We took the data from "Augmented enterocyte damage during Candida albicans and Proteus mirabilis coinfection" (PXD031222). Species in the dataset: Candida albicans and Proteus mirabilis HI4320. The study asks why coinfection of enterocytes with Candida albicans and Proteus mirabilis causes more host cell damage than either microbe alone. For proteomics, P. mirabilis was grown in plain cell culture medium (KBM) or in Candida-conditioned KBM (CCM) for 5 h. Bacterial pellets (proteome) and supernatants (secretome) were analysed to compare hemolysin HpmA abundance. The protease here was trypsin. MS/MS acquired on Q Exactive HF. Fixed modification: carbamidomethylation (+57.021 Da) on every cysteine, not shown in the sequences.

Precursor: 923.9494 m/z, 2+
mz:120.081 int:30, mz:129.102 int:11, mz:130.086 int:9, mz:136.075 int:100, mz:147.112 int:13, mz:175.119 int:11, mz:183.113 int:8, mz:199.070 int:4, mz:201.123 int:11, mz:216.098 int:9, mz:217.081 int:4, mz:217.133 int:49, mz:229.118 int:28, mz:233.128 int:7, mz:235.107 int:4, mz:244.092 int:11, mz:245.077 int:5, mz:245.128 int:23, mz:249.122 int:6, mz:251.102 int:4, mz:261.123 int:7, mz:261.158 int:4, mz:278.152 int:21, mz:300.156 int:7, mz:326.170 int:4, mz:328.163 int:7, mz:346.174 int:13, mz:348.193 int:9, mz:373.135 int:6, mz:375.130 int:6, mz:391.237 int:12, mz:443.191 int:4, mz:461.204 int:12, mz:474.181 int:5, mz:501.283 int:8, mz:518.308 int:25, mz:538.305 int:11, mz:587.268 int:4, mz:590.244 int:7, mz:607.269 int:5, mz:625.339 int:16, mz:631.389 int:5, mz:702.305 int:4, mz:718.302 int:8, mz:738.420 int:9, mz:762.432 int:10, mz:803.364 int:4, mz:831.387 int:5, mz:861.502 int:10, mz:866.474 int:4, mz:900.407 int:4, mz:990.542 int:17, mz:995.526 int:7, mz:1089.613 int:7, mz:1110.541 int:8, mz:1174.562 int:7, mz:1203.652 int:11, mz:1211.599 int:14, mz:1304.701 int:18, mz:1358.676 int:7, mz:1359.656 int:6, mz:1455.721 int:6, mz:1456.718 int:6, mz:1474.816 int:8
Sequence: LDYPFTDEQLSFLMK (secure)
Formula: C86H127N17O26S | Precursor mass error: -0.9 ppm | Protein: Aminopeptidase N (pepN, B4EVC1) | Precursor neutral mass: 1845.884 Da | Residues the ladder does not order: L1-D2
Explained peaks:
mz:120.081 int:30 (Imm-F), mz:129.102 int:11 (y1-18), mz:130.086 int:9 (y1-17), mz:136.075 int:100 (Imm-Y), mz:147.112 int:13 (y1), mz:175.119 int:11 (n/a), mz:183.113 int:8 (n/a), mz:199.070 int:4 (TD-18 internal), mz:201.123 int:11 (a2), mz:216.098 int:9 (n/a), mz:217.081 int:4 (TD internal), mz:217.133 int:49 (PF-28 internal), mz:229.118 int:28 (b2), mz:233.128 int:7 (n/a), mz:235.107 int:4 (SF internal), mz:244.092 int:11 (n/a), mz:245.077 int:5 (DE internal), mz:245.128 int:23 (PF internal), mz:249.122 int:6 (FT internal), mz:251.102 int:4 (n/a), mz:261.123 int:7 (y2-17), mz:261.158 int:4 (FL internal), mz:278.152 int:21 (y2), mz:300.156 int:7 (n/a), mz:326.170 int:4 (n/a), mz:328.163 int:7 (PFT-18 internal), mz:346.174 int:13 (PFT internal), mz:348.193 int:9 (LSF internal), mz:373.135 int:6 (DEQ internal), mz:375.130 int:6 (n/a), mz:391.237 int:12 (y3), mz:443.191 int:4 (n/a), mz:461.204 int:12 (PFTD internal), mz:474.181 int:5 (TDEQ internal), mz:501.283 int:8 (n/a), mz:518.308 int:25 (n/a), mz:538.305 int:11 (y4), mz:587.268 int:4 (n/a), mz:590.244 int:7 (PFTDE internal), mz:607.269 int:5 (n/a), mz:625.339 int:16 (y5), mz:631.389 int:5 (n/a), mz:702.305 int:4 (n/a), mz:718.302 int:8 (PFTDEQ internal), mz:738.420 int:9 (y6), mz:762.432 int:10 (n/a), mz:803.364 int:4 (n/a), mz:831.387 int:5 (n/a), mz:861.502 int:10 (n/a), mz:866.474 int:4 (y7), mz:900.407 int:4 (n/a), mz:990.542 int:17 (n/a), mz:995.526 int:7 (y8), mz:1089.613 int:7 (n/a), mz:1110.541 int:8 (y9), mz:1174.562 int:7 (n/a), mz:1203.652 int:11 (n/a), mz:1211.599 int:14 (y10), mz:1304.701 int:18 (n/a), mz:1358.676 int:7 (y11), mz:1359.656 int:6 (n/a), mz:1455.721 int:6 (y12), mz:1456.718 int:6 (y12 13C), mz:1474.816 int:8 (n/a)